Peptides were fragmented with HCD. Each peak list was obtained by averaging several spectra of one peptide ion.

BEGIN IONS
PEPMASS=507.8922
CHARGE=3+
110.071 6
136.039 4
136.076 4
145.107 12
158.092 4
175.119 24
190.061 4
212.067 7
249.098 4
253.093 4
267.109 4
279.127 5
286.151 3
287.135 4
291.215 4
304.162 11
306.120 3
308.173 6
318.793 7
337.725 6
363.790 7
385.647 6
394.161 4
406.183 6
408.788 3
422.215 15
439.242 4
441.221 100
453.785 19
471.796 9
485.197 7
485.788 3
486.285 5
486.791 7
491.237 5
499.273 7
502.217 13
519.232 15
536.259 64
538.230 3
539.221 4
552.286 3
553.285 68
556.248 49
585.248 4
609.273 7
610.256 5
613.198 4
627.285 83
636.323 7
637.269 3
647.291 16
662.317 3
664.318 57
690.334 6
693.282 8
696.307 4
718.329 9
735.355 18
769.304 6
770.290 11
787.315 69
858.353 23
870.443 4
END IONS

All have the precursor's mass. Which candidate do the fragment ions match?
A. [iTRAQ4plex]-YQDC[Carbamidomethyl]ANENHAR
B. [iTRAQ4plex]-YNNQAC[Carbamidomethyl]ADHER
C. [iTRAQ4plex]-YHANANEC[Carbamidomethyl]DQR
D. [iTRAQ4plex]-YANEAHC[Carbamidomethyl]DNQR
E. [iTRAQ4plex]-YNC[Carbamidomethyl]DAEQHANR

Best fit: B
Counting the matched b and y ions gives 3 for A, 13 for B, 4 for C, 3 for D and 3 for E.

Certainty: very high
Interpreted peaks:
y1	175.119
y2	304.162
y3	441.221
y4	556.248
y5	627.285
y6	787.315
y6++	394.161
y7	858.353
b1	308.173
b2	422.215
b3	536.259
b4	664.318
b5	735.355
y1-NH3	158.092
y2-H2O	286.151
y2-NH3	287.135
y4-H2O	538.230
y4-NH3	539.221
y5-H2O	609.273
y5-NH3	610.256
y6-H2O	769.304
y6-NH3	770.290
y6-NH3++	385.647
y8-NH3++	485.197
b3-NH3	519.232
b4-NH3	647.291
b5-NH3	718.329
a4	636.323
precursor-NH3+++	502.217
internal-HE-H2O	249.098
internal-DH	253.093
internal-HE	267.109
imm. H	110.071
imm. Y	136.076
cleaved tag	145.107